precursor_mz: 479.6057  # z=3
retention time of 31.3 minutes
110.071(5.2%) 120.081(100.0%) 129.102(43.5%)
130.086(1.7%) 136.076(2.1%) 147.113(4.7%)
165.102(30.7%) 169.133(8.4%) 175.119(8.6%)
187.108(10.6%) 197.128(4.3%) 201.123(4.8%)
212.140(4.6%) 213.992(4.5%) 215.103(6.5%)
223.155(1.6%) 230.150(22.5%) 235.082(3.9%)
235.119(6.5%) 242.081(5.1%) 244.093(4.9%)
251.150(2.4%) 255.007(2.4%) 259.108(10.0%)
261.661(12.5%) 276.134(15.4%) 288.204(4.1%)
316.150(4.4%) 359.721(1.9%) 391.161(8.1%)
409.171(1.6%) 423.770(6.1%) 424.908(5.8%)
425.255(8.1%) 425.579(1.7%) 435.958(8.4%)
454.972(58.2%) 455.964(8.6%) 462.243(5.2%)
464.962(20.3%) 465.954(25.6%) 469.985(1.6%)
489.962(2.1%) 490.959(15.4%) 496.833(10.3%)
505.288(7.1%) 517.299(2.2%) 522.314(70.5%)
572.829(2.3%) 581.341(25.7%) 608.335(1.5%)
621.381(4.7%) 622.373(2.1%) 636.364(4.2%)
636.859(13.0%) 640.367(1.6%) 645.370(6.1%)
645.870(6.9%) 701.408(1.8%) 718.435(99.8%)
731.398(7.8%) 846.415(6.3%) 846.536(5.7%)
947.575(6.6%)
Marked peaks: 175.12: y1, 288.20: y2, 522.31: y4, 261.66: y4^2, 621.38: y5, 718.44: y6, 359.72: y6^2, 846.54: y7, 423.77: y7^2, 947.58: y8, 581.34: y10^2, 645.37: y11^2, 276.13: b2, 391.16: b3, 505.29: y4-NH3, 701.41: y6-NH3, 572.83: y10-NH3^2, 636.36: y11-H2O^2, 636.86: y11-NH3^2, 259.11: b2-NH3, 169.13: PV-CO internal, 187.11: DV-CO internal, 197.13: PV internal, 201.12: VT internal, 212.14: TK-H2O internal, 215.10: DV internal, 223.16: HL-CO internal, 230.15: TK internal, 235.12: PH internal, 244.09: QD internal, 251.15: HL internal, 316.15: DVT internal, 110.07: imm(H), 120.08: imm(F), 645.87: y11^2 iso1
Candidates:
* FQDVTKPVPHLR - near certain, 99%
PTMs: none; Theoretical neutral mass: 1435.7936 Da; From protein: Cyclin-dependent kinase 2 (CDK2, P24941); Stretches of unproven order: P9-H10

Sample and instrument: Origin (species): Homo sapiens. These are HCD spectra.